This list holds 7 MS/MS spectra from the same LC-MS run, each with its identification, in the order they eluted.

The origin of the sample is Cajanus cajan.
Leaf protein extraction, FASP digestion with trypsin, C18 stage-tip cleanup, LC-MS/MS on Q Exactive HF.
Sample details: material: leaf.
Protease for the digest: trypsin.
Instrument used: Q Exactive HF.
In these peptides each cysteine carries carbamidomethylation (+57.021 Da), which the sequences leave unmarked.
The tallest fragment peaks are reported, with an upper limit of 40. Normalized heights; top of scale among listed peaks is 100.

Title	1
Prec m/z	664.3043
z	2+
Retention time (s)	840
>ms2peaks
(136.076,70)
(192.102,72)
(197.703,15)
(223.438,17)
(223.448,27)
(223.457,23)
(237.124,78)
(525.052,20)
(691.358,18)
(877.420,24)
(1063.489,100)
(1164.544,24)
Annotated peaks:
- y6, 691.358
- y8, 877.420
- y10, 1063.489
- y11, 1164.544
- a2, 237.124
- imm Y, 136.076
Match: YTGEGESEEAKK (prob. 90%)

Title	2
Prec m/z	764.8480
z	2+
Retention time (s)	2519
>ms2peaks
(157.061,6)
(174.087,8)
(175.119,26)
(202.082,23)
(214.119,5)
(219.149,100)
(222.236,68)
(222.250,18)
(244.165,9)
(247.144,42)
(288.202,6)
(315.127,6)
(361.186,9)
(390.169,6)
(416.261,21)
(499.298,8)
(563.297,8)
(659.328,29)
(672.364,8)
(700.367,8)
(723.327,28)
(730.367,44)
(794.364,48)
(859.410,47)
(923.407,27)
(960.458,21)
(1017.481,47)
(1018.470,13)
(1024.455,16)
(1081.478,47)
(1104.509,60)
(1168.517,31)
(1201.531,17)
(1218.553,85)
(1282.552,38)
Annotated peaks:
- y1, 175.119
- y2, 288.202
- y4, 416.261
- y5, 563.297
- y6, 723.327
- y7, 794.364
- y8, 923.407
- y9, 1024.455
- y10, 1081.478
- y11, 1168.517
- y12, 1282.552
- b2, 247.144
- b3, 361.186
- y5-64, 499.298
- y6-64, 659.328
- y7-64, 730.367
- y8-64, 859.410
- y9-64, 960.458
- y10-64, 1017.481
- y11-64, 1104.509
- y12-64, 1218.553
- a2, 219.149
- int NS-28, 174.087
- int NS, 202.082
- int VN, 214.119
Match: FVNSGTEACM[Oxidation]GALR (prob. 99%)

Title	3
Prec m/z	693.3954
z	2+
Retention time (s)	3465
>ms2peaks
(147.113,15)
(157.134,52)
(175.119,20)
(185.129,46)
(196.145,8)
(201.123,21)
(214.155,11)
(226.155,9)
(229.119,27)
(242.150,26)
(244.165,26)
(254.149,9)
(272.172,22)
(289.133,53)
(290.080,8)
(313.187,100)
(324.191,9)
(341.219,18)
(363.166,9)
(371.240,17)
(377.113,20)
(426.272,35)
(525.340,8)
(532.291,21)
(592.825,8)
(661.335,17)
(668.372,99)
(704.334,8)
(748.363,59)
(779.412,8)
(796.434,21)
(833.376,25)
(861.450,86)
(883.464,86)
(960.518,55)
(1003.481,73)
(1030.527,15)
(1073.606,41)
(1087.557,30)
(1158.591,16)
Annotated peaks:
- y1, 147.113
- y2, 244.165
- y4, 532.291
- y5, 661.335
- y6, 748.363
- y7, 861.450
- y8, 960.518
- y9, 1073.606
- b2, 185.129
- b3, 313.187
- b4, 426.272
- b5, 525.340
- y2-18, 226.155
- y10-17^2, 592.825
- a2, 157.134
- int IS, 201.123
- int LQ-28, 214.155
- int LQ, 242.150
- int CK, 289.133
- int EC, 290.080
- int QLV, 341.219
- int SEC, 377.113
Match: ALQLVISECKPK (prob. 99%)

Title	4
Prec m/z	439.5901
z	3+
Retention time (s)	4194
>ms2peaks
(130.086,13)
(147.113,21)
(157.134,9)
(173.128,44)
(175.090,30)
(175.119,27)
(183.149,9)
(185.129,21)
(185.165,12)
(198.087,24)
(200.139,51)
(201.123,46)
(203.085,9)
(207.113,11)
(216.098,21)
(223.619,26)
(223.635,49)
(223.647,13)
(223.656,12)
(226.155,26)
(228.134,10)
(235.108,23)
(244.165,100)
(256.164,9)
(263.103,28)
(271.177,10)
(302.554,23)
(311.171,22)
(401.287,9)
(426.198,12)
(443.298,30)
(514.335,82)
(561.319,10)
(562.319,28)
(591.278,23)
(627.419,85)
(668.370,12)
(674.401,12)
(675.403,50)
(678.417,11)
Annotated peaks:
- y1, 147.113
- y2, 244.165
- y4, 443.298
- y5, 514.335
- y6, 627.419
- b2, 263.103
- b5, 591.278
- y1-17, 130.086
- y2-18, 226.155
- a2, 235.108
- int IAA, 256.164
- int AAK, 271.177
Match: FDLNTVIAAKPK (prob. 99%)

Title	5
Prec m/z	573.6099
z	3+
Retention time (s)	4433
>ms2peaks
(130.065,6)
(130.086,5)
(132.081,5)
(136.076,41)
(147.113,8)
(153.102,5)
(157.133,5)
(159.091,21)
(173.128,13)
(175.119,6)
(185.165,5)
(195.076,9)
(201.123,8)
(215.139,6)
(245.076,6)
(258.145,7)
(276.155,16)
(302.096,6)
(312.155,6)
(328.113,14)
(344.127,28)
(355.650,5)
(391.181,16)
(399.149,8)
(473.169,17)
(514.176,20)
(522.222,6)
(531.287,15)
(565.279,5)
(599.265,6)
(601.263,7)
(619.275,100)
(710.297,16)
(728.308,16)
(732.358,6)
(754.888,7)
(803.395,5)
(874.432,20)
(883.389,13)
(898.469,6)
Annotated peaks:
- y1, 147.113
- y2, 276.155
- y3, 391.181
- y4, 522.222
- y5, 619.275
- y6, 732.358
- y7, 803.395
- y8, 874.432
- y1-17, 130.086
- y2-18, 258.145
- y5-18, 601.263
- b3-18, 328.113
- b4-18, 399.149
- b5-18, 514.176
- b7-18, 728.308
- int TV-28, 173.128
- int TV, 201.123
- int IT, 215.139
- int DE, 245.076
- int DAD, 302.096
- int PMD, 344.127
- int PMDE, 473.169
Match: ETDADITVAALPMDEK (prob. 99%)

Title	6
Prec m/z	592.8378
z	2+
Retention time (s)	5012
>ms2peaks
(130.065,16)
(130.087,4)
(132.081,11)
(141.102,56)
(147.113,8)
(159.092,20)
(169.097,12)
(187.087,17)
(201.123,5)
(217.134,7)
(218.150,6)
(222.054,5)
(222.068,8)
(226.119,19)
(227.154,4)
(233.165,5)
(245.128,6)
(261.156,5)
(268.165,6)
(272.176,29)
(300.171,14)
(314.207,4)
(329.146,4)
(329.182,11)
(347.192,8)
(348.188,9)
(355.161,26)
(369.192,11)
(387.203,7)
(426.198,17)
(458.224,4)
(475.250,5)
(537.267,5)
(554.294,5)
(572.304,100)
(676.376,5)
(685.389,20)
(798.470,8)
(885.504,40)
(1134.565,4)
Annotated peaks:
- y1, 147.113
- y2, 218.150
- y3, 347.192
- y4, 475.250
- y5, 572.304
- y6, 685.389
- y7, 798.470
- y8, 885.504
- b2, 300.171
- b3, 387.203
- y1-17, 130.087
- y2-17, 201.123
- y3-18, 329.182
- y4-17, 458.224
- y5-18, 554.294
- b3-18, 369.192
- a2, 272.176
- int PQ, 226.119
- int SLL, 314.207
- int QEA, 329.146
- int PQE, 355.161
- int PQEA, 426.198
- imm W, 159.092
Match: LWSLLPQEAK (prob. 99%)

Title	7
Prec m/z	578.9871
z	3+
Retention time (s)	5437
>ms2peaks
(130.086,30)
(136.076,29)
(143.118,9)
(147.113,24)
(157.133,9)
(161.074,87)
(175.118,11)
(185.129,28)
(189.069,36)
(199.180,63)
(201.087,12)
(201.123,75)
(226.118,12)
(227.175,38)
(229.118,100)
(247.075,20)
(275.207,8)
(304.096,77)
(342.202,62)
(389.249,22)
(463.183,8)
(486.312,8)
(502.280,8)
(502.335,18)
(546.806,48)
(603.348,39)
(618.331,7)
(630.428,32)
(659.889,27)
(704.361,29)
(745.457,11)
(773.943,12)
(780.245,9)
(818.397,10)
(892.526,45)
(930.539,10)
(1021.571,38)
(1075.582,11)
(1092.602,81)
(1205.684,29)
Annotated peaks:
- y1, 147.113
- y2, 275.207
- y3, 389.249
- y4, 502.335
- y5, 630.428
- y6, 745.457
- y7, 892.526
- y8, 1021.571
- y9, 1092.602
- y9^2, 546.806
- y10, 1205.684
- y10^2, 603.348
- y11^2, 659.889
- y13^2, 773.943
- b2, 189.069
- b3, 304.096
- y1-17, 130.086
- y8-18^2, 502.280
- y9-17, 1075.582
- a2, 161.074
- int LA-28, 157.133
- int LA, 185.129
- int LL-28, 199.180
- int AE, 201.087
- int DL-28, 201.123
- int LL, 227.175
- int DL, 229.118
- int MD, 247.075
- int DLL, 342.202
- int AEFD, 463.183
Match: GMDLLLAEFDKINKK (prob. 99%)